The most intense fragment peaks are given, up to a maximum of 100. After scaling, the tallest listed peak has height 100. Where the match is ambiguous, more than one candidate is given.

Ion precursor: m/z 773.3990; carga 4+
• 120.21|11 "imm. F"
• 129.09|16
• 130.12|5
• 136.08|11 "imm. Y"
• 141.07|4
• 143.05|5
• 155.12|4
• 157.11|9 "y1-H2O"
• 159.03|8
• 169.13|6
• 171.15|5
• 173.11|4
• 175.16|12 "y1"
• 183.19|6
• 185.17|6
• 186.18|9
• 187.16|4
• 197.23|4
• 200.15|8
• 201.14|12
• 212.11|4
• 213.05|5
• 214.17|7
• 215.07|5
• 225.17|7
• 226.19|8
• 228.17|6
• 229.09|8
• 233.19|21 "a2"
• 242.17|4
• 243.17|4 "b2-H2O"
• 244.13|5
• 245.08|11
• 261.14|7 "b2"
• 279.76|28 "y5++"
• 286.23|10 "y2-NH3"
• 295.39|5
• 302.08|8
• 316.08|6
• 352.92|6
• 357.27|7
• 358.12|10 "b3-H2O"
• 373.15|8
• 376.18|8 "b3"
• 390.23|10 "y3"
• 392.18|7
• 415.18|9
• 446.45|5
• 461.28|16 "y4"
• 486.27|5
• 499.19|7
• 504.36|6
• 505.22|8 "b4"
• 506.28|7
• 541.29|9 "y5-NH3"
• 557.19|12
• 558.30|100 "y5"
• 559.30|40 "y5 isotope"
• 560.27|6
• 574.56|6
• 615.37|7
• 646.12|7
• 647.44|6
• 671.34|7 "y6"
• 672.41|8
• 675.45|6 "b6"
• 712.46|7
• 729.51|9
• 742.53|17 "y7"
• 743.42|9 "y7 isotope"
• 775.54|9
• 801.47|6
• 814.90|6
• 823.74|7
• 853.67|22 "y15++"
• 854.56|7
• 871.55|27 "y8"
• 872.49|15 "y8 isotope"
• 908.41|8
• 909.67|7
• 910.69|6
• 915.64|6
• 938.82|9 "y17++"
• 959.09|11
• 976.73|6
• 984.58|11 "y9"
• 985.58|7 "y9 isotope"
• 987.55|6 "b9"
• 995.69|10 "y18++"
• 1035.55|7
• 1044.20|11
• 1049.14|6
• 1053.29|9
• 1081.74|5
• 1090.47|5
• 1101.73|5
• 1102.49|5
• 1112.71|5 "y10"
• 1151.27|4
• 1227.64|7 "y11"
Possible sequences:
1) LFDELGVNVNNGLSDLYDKIEALPASQR (near certain, 99%)
Modified residues: none; Formula: C136H216N36O46; Theoretical neutral mass: 3089.5669 Da; Explained intensity: 50%; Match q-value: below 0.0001; Residues whose order the peaks leave open: L1-F2, L5-G6, V7-V9, G12-L13, S14-Y17, S26-Q27

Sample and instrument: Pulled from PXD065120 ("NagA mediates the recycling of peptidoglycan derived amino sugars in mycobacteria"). Organism of origin: Mycolicibacterium smegmatis. Sample conditions: material: whole cells; medium: Middlebrook 7H9; time: mid-exponential phase (OD600 0.8); genotype: wild type. Digestion: trypsin. Source instrument: Orbitrap Fusion. Expect fragment mass errors of up to 0.5 m/z.